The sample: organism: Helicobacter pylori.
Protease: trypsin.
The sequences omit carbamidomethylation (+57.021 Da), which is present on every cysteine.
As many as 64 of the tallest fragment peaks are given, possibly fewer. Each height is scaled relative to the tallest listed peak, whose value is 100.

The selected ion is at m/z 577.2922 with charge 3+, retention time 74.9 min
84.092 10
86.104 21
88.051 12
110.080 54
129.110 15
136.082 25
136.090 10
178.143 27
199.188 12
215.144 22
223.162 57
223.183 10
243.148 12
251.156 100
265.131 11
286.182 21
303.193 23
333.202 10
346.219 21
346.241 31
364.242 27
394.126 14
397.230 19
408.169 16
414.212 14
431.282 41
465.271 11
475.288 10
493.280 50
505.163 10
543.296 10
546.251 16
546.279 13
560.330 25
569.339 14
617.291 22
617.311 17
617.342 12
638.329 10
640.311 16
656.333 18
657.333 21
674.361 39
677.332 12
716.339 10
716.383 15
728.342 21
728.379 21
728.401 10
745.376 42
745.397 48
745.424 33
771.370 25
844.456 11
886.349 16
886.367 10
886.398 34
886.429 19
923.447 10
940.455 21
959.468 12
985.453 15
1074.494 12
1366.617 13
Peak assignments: 674.361 y5+, 745.397 y6+ +A, 844.456 y7+ +V, 1366.617 y11+, 493.280 b4+, 656.333 b5+ +Y, 771.370 b6+ +D, 886.398 b7+ +D, 985.453 b8+ +V, 286.182 y2-NH3+, 543.296 y4-NH3+, 657.333 y5-NH3+, 728.379 y6-NH3+, 346.219 b3-H2O+, 638.329 b5-H2O+, 394.126 internal YDD, 414.212 internal EQR
Candidates, best first:
1) HLLEYDDVANEQRK (99%)
Modifications: none; Chemical formula: C74H116N22O26; Monoisotopic mass: 1728.8431 Da; Precursor mass error: +6.7 ppm; Intensity explained: 28%; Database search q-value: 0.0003; Protein match: Protein translocase subunit SecA (secA, O25475); Protein positions: 604-617; Neutral mass: 1728.855 Da; Stretches of unproven order: H1-L3, N10-K14